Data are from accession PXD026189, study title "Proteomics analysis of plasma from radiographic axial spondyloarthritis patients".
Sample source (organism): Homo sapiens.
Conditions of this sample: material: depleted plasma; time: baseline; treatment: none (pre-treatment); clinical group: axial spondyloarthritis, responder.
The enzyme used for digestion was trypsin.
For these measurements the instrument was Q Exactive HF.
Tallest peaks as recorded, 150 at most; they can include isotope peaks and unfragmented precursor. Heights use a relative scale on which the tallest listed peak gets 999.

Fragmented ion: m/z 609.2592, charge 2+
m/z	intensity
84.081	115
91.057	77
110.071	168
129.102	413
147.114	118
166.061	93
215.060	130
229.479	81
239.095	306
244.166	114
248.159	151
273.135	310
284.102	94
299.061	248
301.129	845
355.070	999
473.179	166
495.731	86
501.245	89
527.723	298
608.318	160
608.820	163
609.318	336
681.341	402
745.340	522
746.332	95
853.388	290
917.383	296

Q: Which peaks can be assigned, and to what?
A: 147.114 = y1 +K, 244.166 = y2 +P, 501.245 = y4 +PC[Carbamidomethyl], 745.340 = y6 +PM[Oxidation], 917.383 = y8 +GD, 527.723 = y9²⁺ +H, 301.129 = b2 +YH, 473.179 = b4 +GD, 129.102 = y1-H2O, 681.341 = y6-CH4SO, 853.388 = y8-CH4SO, 273.135 = a2, 84.081 = immonium K-NH3, 110.071 = immonium H

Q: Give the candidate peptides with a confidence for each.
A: YHGDPM[Oxidation]PC[Carbamidomethyl]PK (almost certain)

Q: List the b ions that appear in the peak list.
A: b2 and b4.